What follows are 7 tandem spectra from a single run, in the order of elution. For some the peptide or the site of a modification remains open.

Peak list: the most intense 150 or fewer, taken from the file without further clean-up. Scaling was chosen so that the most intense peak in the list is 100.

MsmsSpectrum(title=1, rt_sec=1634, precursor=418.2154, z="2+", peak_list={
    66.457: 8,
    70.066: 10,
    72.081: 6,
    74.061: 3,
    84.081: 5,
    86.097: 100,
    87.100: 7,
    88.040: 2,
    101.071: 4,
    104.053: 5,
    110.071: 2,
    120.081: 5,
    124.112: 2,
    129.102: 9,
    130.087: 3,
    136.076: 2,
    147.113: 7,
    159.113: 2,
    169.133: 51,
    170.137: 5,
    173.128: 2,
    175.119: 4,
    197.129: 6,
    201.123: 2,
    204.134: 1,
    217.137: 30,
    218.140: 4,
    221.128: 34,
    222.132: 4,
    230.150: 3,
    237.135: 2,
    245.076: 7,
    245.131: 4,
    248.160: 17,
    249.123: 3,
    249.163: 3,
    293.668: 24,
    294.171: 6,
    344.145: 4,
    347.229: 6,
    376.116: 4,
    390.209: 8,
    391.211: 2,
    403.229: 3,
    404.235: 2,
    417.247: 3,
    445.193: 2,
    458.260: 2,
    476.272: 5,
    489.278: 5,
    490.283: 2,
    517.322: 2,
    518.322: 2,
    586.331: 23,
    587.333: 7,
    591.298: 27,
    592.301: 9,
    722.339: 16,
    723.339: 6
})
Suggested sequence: LMDEVTK, probability 99%
Chemical formula: C35H62N8O13S
Calculated mass: 834.4157 Da
Cleavages seen: 6 of 6
Annotation: [(86.097, "immonium L/I"), (217.137, "a2"), (591.298, "y5"), (248.160, "y2"), (722.339, "y6"), (129.102, "y1-H2O"), (592.301, "y5 isotope"), (87.100, "immonium L/I isotope"), (147.113, "y1"), (245.076, "internal-DE"), (723.339, "y6 isotope"), (347.229, "y3"), (72.081, "immonium V"), (476.272, "y4"), (104.053, "immonium M"), (84.081, "immonium K-NH3"), (344.145, "internal-DEV"), (245.131, "b2"), (376.116, "internal-MDE"), (218.140, "a2 isotope"), (130.087, "y1-NH3"), (249.163, "y2 isotope"), (230.150, "y2-H2O"), (74.061, "immonium T"), (445.193, "internal-DEVT"), (201.123, "internal-VT"), (173.128, "internal-VT-CO"), (88.040, "immonium D"), (458.260, "y4-H2O")]

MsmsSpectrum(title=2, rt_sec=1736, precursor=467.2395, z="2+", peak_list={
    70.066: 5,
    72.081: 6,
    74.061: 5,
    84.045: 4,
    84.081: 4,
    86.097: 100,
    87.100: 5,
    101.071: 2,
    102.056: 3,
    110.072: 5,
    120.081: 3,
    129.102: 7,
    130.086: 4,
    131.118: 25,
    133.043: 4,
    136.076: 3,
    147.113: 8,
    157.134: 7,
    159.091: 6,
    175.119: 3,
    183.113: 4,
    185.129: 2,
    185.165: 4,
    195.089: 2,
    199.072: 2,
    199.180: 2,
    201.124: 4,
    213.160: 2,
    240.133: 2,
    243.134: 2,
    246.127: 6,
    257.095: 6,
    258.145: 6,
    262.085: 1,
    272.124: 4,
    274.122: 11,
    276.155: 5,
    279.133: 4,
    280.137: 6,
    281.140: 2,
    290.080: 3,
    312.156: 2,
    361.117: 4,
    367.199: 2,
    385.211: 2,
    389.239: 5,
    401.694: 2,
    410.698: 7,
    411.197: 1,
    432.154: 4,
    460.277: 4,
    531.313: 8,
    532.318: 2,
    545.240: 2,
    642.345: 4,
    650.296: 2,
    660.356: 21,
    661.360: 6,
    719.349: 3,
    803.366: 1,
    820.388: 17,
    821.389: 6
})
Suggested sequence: LC[Carbamidomethyl]EAALEK, probability 50%; else LC[Carbamidomethyl]EAAIEK, probability 50%
The sequence fits with Ile and with Leu.
Annotation, assuming the first: [(86.097, "immonium L/I"), (660.356, "y6"), (820.388, "y7"), (274.122, "b2"), (147.113, "y1"), (531.313, "y5"), (157.134, "internal-AL-CO"), (129.102, "y1-H2O"), (410.698, "y7^2+"), (821.389, "y7 isotope"), (258.145, "y2-H2O"), (246.127, "a2"), (661.360, "y6 isotope"), (87.100, "immonium L/I isotope"), (276.155, "y2"), (389.239, "y3"), (84.045, "immonium E-H2O"), (460.277, "y4"), (642.345, "y6-H2O"), (272.124, "internal-EAA"), (361.117, "internal-C[Carbamidomethyl]EA"), (133.043, "immonium C(cam)"), (130.086, "y1-NH3"), (84.081, "immonium K-NH3"), (432.154, "internal-C[Carbamidomethyl]EAA"), (102.056, "immonium E"), (290.080, "internal-C[Carbamidomethyl]E"), (385.211, "internal-EAAL"), (545.240, "b5"), (401.694, "y7-H2O^2+"), (185.129, "internal-AL"), (243.134, "internal-LE"), (532.318, "y5 isotope"), (803.366, "y7-NH3"), (411.197, "y7^2+ isotope"), (262.085, "internal-C[Carbamidomethyl]E-CO")]

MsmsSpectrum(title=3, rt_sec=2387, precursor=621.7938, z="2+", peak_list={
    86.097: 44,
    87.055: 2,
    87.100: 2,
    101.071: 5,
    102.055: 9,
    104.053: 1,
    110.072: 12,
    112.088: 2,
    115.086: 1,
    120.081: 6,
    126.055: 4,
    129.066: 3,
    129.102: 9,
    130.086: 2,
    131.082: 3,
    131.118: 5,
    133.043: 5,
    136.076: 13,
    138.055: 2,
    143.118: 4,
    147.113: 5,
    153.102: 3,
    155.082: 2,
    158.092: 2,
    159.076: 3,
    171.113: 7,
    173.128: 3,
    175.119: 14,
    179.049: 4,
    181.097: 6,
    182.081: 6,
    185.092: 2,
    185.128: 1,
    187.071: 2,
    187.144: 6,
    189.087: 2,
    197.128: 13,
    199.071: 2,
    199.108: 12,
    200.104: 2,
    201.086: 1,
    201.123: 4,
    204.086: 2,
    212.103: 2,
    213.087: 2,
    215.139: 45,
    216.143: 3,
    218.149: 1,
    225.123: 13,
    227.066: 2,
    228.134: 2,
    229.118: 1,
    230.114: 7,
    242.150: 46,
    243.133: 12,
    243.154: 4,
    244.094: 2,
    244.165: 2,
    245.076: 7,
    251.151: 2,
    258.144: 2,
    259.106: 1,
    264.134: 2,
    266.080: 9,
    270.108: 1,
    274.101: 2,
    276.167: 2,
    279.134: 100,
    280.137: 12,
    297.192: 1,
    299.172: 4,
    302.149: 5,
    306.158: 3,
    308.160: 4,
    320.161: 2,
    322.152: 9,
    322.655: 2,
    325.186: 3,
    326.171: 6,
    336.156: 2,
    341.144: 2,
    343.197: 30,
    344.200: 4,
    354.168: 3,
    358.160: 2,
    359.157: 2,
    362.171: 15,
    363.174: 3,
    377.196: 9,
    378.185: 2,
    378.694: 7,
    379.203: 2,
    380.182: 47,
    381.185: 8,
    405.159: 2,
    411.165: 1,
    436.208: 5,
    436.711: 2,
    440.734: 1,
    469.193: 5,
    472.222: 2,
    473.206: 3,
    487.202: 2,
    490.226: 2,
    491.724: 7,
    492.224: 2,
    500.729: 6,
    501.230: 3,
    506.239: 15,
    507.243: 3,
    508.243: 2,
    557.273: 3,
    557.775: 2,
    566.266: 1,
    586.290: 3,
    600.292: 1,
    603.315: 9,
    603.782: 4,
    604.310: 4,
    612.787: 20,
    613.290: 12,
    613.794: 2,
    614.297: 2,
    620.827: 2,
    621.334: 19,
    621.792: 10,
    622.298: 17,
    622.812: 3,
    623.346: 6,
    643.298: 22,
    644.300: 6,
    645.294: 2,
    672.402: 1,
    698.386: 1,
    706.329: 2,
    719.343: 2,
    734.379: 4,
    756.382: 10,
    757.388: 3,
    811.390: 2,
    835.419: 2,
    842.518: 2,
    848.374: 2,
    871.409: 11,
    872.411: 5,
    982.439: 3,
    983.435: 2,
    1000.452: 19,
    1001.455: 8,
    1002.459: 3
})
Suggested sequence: EIEDLHEAMR, probability 99%
Chemical formula: C51H83N15O19S
Calculated mass: 1241.5710 Da
Cleavages seen: 9 of 9
Annotation: [(215.139, "a2"), (86.097, "immonium L/I"), (643.298, "y5"), (612.787, "precursor-H2O^2+"), (1000.452, "y8"), (506.239, "y4"), (175.119, "y1"), (225.123, "b2-H2O"), (243.133, "b2"), (110.072, "immonium H"), (613.290, "precursor-H2O^2+ isotope"), (871.409, "y7"), (756.382, "y6"), (621.792, "precursor^2+"), (102.055, "a1"), (377.196, "y3"), (322.152, "y5^2+"), (1001.455, "y8 isotope"), (491.724, "y8-H2O^2+"), (378.694, "y6^2+"), (500.729, "y8^2+"), (644.300, "y5 isotope"), (436.208, "y7^2+"), (469.193, "b4-H2O"), (872.411, "y7 isotope"), (1002.459, "y8 2nd isotope"), (501.230, "y8^2+ isotope"), (507.243, "y4 isotope"), (557.273, "y9^2+"), (757.388, "y6 isotope"), (306.158, "y2"), (216.143, "a2 isotope"), (982.439, "y8-H2O"), (354.168, "b3-H2O"), (613.794, "precursor-H2O^2+ 2nd isotope"), (487.202, "b4"), (322.655, "y5^2+ isotope"), (492.224, "y8-H2O^2+ isotope"), (436.711, "y7^2+ isotope"), (358.160, "internal-IED"), (158.092, "y1-NH3"), (87.100, "immonium L/I isotope"), (557.775, "y9^2+ isotope"), (848.374, "b7-H2O"), (614.297, "precursor-H2O^2+ 3rd isotope"), (983.435, "y8-H2O isotope"), (112.088, "immonium R-NH3"), (508.243, "y4 2nd isotope"), (104.053, "immonium M"), (600.292, "b5")]

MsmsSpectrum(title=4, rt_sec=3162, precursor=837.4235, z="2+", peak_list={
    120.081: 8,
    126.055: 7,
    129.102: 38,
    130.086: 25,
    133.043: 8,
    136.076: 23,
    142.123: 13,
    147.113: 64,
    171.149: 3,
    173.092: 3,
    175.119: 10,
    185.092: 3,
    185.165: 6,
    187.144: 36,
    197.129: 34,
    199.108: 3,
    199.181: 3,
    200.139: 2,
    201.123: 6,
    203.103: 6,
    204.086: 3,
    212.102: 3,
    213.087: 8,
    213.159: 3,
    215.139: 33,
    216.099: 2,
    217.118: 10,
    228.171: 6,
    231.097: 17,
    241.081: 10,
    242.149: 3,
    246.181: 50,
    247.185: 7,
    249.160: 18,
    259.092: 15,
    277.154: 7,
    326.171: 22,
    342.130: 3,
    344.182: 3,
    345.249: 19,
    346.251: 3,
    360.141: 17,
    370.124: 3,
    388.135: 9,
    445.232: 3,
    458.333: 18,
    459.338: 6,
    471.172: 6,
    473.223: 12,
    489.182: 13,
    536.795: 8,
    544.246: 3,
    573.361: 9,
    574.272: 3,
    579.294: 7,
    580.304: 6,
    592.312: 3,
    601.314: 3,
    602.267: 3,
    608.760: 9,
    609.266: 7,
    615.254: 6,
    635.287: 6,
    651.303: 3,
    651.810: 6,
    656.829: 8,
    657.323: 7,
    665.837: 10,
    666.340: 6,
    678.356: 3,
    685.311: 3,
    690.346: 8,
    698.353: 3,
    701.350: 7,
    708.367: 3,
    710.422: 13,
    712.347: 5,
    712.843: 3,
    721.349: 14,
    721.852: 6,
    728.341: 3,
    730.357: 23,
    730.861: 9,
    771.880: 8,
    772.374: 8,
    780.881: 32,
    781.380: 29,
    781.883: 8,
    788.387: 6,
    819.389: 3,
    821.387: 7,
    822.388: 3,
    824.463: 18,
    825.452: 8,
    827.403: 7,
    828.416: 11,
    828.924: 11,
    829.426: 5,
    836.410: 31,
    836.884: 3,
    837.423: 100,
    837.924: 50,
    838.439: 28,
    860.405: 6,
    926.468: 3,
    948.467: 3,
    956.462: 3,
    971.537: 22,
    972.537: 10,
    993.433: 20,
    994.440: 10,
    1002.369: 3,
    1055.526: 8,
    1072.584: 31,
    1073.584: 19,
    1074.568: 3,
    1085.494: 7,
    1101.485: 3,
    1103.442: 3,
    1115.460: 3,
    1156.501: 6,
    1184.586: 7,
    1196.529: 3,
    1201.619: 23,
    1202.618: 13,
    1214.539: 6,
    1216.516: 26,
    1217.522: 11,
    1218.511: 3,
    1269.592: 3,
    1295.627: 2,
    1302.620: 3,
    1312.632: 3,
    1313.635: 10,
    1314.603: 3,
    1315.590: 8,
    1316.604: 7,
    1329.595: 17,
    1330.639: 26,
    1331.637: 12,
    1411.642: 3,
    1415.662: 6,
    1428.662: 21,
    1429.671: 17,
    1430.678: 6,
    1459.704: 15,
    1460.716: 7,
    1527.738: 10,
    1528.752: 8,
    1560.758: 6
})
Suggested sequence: ITEEETFNHDIVVK, probability 99%
Chemical formula: C74H116N18O26
Calculated mass: 1672.8308 Da
Cleavages seen: 13 of 13
Annotation: [(837.423, "precursor^2+"), (147.113, "y1"), (246.181, "y2"), (837.924, "precursor^2+ isotope"), (129.102, "y1-H2O"), (187.144, "a2"), (197.129, "b2-H2O"), (215.139, "b2"), (780.881, "y13^2+"), (1072.584, "y9"), (781.380, "y13^2+ isotope"), (1216.516, "b10"), (130.086, "y1-NH3"), (730.357, "y12^2+"), (1201.619, "y10"), (971.537, "y8"), (326.171, "b3-H2O"), (1428.662, "b12"), (1073.584, "y9 isotope"), (345.249, "y3"), (458.333, "y4"), (824.463, "y7"), (360.141, "internal-TEE"), (1429.671, "b12 isotope"), (1329.595, "b11"), (231.097, "internal-TE"), (1459.704, "y12"), (259.092, "internal-EE"), (721.349, "y12-H2O^2+"), (710.422, "y6"), (1202.618, "y10 isotope"), (489.182, "internal-TEEE"), (473.223, "b4"), (828.416, "precursor-H2O^2+"), (828.924, "precursor-H2O^2+ isotope"), (1217.522, "b10 isotope"), (665.837, "y11^2+"), (1527.738, "b13"), (972.537, "y8 isotope"), (1313.635, "y11-NH3"), (241.081, "internal-EE-H2O"), (730.861, "y12^2+ isotope"), (608.760, "b10^2+"), (573.361, "y5"), (388.135, "internal-EEE"), (656.829, "y11-H2O^2+"), (120.081, "immonium F"), (213.087, "internal-TE-H2O"), (771.880, "y13-H2O^2+"), (781.883, "y13^2+ 2nd isotope"), (1528.752, "b13 isotope"), (536.795, "y9^2+"), (1460.716, "y12 isotope"), (609.266, "b10^2+ isotope"), (1184.586, "y10-NH3"), (657.323, "y11-NH3^2+"), (247.185, "y2 isotope"), (228.171, "y2-H2O"), (459.338, "y4 isotope"), (203.103, "internal-TE-CO"), (666.340, "y11^2+ isotope"), (1560.758, "y13"), (721.852, "y12-H2O^2+ isotope"), (1430.678, "b12 2nd isotope"), (185.165, "internal-IV-CO"), (829.426, "precursor-H2O^2+ 2nd isotope"), (370.124, "internal-EEE-H2O"), (344.182, "b3"), (1101.485, "b9"), (213.159, "internal-IV"), (445.232, "a4"), (346.251, "y3 isotope"), (1411.642, "b12-NH3"), (574.272, "a5"), (602.267, "b5"), (685.311, "b6-H2O"), (601.314, "y10^2+"), (592.312, "y10-H2O^2+"), (342.130, "internal-TEE-H2O")]

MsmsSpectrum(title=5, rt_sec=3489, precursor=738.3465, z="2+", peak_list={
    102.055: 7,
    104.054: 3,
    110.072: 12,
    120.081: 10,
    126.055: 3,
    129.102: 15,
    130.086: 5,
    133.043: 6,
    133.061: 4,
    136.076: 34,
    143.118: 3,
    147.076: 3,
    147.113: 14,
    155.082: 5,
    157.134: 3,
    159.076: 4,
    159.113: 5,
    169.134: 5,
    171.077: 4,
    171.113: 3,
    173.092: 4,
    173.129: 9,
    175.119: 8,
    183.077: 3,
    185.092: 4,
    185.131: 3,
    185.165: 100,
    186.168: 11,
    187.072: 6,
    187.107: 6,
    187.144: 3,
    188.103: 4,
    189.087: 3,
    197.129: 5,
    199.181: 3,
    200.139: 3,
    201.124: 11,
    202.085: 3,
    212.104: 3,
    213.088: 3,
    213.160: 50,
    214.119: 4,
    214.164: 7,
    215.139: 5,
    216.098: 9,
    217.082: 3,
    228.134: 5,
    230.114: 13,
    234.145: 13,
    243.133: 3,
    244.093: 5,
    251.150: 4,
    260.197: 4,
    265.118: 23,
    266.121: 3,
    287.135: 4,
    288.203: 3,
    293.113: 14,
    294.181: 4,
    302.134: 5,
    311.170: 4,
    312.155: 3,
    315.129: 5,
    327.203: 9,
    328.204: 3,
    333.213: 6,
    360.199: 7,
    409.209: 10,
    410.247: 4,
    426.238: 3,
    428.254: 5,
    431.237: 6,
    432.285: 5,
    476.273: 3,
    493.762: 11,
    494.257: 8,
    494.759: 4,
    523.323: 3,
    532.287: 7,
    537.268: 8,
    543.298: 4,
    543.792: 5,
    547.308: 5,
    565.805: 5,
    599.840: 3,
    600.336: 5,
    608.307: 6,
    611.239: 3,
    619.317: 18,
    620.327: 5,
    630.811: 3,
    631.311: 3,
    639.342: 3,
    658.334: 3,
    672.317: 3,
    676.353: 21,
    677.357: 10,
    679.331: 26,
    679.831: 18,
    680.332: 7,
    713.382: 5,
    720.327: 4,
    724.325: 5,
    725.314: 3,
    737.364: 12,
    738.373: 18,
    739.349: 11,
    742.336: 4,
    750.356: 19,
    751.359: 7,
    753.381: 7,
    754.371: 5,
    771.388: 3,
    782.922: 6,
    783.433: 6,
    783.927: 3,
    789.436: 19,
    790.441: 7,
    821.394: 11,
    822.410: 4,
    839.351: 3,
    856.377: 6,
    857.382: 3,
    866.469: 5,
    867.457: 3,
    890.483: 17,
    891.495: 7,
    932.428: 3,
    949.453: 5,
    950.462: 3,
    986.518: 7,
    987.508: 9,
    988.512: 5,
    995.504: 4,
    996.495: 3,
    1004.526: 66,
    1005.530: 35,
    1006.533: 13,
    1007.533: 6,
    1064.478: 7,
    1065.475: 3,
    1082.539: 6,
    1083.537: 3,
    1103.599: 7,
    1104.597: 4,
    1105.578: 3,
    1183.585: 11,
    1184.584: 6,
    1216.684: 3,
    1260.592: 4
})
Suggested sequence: YETSEINYSELK, probability 90%
Chemical formula: C65H98N14O25
Calculated mass: 1474.6828 Da
Cleavages seen: 9 of 11
Annotation: [(136.076, "immonium Y"), (265.118, "a2"), (129.102, "y1-H2O"), (293.113, "b2"), (147.113, "y1"), (1183.585, "y10"), (753.381, "y6"), (102.055, "immonium E"), (1082.539, "y9"), (1184.584, "y10 isotope"), (130.086, "y1-NH3"), (866.469, "y7"), (995.504, "y8"), (260.197, "y2"), (476.273, "y4"), (266.121, "a2 isotope"), (1083.537, "y9 isotope"), (639.342, "y5")]

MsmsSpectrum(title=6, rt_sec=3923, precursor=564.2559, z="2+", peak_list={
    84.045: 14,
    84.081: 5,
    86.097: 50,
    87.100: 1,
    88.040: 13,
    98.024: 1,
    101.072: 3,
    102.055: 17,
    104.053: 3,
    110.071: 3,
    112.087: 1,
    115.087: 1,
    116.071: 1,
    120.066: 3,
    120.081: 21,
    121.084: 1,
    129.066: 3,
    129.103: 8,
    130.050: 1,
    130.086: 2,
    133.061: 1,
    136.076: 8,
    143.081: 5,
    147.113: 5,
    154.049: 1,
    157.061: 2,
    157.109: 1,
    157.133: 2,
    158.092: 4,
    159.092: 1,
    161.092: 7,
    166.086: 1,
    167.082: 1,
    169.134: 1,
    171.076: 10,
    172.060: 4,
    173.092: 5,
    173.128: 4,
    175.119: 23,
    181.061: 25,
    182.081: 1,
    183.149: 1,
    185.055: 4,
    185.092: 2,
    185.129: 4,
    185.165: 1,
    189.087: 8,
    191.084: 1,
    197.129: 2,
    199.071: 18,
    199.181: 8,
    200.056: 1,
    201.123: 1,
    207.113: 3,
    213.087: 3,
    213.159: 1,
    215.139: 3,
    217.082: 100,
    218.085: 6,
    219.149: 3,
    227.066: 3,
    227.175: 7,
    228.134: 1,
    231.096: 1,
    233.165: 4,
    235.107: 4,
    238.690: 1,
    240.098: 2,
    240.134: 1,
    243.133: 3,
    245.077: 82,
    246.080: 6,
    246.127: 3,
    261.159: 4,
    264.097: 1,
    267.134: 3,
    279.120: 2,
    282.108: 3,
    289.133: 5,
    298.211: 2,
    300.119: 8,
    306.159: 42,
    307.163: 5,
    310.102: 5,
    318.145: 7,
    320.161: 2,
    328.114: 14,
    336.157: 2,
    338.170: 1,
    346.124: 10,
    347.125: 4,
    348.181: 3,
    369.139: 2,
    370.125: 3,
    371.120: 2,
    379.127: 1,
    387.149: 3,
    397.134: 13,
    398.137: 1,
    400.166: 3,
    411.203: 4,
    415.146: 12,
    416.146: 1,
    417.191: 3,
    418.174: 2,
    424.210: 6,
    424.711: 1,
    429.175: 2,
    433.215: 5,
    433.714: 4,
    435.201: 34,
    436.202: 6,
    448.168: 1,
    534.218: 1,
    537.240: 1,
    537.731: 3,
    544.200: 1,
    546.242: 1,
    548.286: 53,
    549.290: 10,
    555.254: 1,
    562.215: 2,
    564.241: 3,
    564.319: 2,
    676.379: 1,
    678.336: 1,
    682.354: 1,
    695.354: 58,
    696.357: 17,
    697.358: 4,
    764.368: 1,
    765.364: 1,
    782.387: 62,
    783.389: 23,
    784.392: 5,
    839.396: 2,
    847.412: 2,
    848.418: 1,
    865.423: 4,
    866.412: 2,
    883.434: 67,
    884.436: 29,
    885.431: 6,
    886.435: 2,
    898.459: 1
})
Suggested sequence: DETSFIEMR, probability 99%
Chemical formula: C47H74N12O18S
Calculated mass: 1126.4965 Da
Cleavages seen: 7 of 8
Annotation: [(217.082, "a2"), (245.077, "b2"), (883.434, "y7"), (782.387, "y6"), (695.354, "y5"), (548.286, "y4"), (86.097, "immonium L/I"), (306.159, "y2"), (435.201, "y3"), (884.436, "y7 isotope"), (783.389, "y6 isotope"), (175.119, "y1"), (120.081, "immonium F"), (696.357, "y5 isotope"), (102.055, "immonium E"), (84.045, "immonium E-H2O"), (328.114, "b3-H2O"), (88.040, "a1"), (415.146, "b4-H2O"), (549.290, "y4 isotope"), (346.124, "b3"), (171.076, "internal-TS-H2O"), (189.087, "internal-TS"), (161.092, "internal-TS-CO"), (318.145, "internal-TSF-H2O"), (218.085, "a2 isotope"), (246.080, "b2 isotope"), (436.202, "y3 isotope"), (307.163, "y2 isotope"), (784.392, "y6 2nd isotope"), (289.133, "y2-NH3"), (433.215, "y7-H2O^2+"), (158.092, "y1-NH3"), (233.165, "internal-FI-CO"), (235.107, "internal-SF"), (261.159, "internal-FI"), (347.125, "b3 isotope"), (433.714, "y7-H2O^2+ isotope"), (697.358, "y5 2nd isotope"), (865.423, "y7-H2O"), (227.066, "b2-H2O"), (207.113, "internal-SF-CO"), (215.139, "internal-IE-CO"), (243.133, "internal-IE"), (348.181, "y5^2+"), (417.191, "y3-H2O"), (104.053, "immonium M"), (213.087, "internal-ET-H2O"), (562.215, "b5-H2O"), (866.412, "y7-NH3"), (418.174, "y3-NH3"), (336.157, "internal-TSF"), (416.146, "b4-H2O isotope"), (555.254, "precursor-H2O^2+"), (765.364, "y6-NH3"), (231.096, "internal-ET"), (121.084, "immonium F isotope"), (87.100, "immonium L/I isotope"), (112.087, "immonium R-NH3"), (157.109, "y1-H2O")]

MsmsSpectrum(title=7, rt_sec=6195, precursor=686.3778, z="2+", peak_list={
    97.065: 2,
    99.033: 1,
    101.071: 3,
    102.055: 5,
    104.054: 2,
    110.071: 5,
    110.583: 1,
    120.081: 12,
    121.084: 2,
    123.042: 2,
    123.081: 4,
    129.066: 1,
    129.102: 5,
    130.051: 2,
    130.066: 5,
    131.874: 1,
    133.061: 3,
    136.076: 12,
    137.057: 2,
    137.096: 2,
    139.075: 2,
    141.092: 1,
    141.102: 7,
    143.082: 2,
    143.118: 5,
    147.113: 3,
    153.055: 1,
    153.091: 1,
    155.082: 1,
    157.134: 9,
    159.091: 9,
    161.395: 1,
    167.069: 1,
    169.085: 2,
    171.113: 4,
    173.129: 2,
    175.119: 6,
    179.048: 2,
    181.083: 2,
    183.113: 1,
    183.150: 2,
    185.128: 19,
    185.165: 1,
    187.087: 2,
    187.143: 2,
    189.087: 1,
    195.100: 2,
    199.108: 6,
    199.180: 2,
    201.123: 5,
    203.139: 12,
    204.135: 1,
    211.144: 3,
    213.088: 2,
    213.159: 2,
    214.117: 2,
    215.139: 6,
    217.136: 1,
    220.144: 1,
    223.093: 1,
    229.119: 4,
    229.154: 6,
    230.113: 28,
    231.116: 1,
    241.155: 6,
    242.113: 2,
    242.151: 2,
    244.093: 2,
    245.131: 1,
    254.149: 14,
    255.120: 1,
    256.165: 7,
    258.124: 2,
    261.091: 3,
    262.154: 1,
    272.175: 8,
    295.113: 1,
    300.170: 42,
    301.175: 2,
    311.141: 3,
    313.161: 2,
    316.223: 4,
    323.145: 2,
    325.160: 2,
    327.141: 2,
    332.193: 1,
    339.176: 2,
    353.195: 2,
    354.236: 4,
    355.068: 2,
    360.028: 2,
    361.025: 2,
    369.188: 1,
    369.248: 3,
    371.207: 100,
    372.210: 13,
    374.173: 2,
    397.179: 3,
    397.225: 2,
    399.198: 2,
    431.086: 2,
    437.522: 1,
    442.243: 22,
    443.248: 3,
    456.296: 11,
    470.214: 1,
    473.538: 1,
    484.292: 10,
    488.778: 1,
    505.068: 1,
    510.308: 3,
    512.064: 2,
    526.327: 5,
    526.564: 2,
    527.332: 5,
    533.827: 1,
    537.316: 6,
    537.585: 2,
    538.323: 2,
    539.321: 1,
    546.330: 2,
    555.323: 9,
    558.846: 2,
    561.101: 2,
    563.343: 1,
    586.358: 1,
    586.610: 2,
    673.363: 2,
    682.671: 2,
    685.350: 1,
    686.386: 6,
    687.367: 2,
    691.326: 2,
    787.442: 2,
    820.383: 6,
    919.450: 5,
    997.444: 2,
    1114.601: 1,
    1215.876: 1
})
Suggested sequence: [Acetyl]-VVLVVETAQESR, probability 90%
Chemical formula: C59H102N16O21
Calculated mass: 1370.7405 Da
Cleavages seen: 7 of 11
Annotation: [(241.155, "b2"), (175.119, "y1"), (820.383, "y7"), (919.450, "y8"), (102.055, "immonium E"), (354.236, "b3"), (101.071, "immonium Q"), (374.173, "y3-NH3"), (691.326, "y6"), (213.159, "a2"), (262.154, "y2")]

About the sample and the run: organism=Giardia lamblia ATCC 50803. Conditions of this sample: material: trophozoite cells; medium: TYI-S-33; strain: WB-C6; genotype: parental, metronidazole sensitive. Proteins were digested with trypsin. MS2 spectra: HCD, acquired on Q Exactive Plus.